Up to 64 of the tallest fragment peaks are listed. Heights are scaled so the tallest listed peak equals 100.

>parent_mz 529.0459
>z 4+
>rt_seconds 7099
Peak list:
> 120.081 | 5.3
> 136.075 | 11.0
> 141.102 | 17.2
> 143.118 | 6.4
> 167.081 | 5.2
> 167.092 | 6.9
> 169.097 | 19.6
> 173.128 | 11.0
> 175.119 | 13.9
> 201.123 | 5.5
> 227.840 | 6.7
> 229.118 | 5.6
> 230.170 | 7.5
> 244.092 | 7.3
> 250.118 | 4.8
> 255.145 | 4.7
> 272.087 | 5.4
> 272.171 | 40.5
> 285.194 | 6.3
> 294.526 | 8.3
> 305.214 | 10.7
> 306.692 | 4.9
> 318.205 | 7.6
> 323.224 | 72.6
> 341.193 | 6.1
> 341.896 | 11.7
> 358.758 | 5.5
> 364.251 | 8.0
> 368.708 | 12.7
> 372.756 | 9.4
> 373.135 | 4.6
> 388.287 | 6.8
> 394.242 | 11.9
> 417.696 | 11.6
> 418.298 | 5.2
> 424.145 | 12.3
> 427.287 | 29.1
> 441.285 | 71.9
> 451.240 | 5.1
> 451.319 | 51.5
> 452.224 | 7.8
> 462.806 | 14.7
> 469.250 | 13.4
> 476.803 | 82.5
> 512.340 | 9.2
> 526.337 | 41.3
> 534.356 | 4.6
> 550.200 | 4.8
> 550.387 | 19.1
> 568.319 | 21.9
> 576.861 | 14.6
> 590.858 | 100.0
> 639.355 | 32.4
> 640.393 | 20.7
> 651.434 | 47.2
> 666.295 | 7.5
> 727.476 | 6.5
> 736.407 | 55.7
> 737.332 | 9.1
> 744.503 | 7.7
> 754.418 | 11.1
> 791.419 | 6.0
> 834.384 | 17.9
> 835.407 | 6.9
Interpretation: (tmtpro)-RIVAHAVEVPAVQS(ph)PR
Posterior probability: 99%
Precursor mass error: +0.7 ppm; Share of listed intensity explained: 61%; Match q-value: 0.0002; Protein: Sororin (CDCA5, Q96FF9); Position in protein: 62-77
Explained peaks:
175.12 → y1
272.17 → y2
666.30 → y5
737.33 → y6
834.38 → y7
417.70 → y7++
744.50 → b4
372.76 → b4++
441.29 → b5++
294.53 → b5+++
476.80 → b6++
318.21 → b6+++
526.34 → b7++
590.86 → b8++
394.24 → b8+++
640.39 → b9++
255.15 → y2-NH3
341.19 → y3-H3PO4
469.25 → y4-H3PO4
550.20 → y4-NH3
568.32 → y5-H3PO4
639.36 → y6-H3PO4
736.41 → y7-H3PO4
368.71 → y7-H3PO4++
727.48 → b4-NH3
141.10 → int PA-CO
169.10 → int PA
201.12 → int VE-CO
229.12 → int VE
305.21 → cleaved tag

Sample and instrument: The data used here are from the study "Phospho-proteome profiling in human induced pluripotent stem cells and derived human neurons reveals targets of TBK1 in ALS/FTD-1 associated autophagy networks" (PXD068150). Sample species: Homo sapiens. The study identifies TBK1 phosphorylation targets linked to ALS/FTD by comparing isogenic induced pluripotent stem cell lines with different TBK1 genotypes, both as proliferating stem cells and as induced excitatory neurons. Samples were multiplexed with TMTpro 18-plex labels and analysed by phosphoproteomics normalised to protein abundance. The digestion used trypsin. The peptide ions were fragmented by HCD.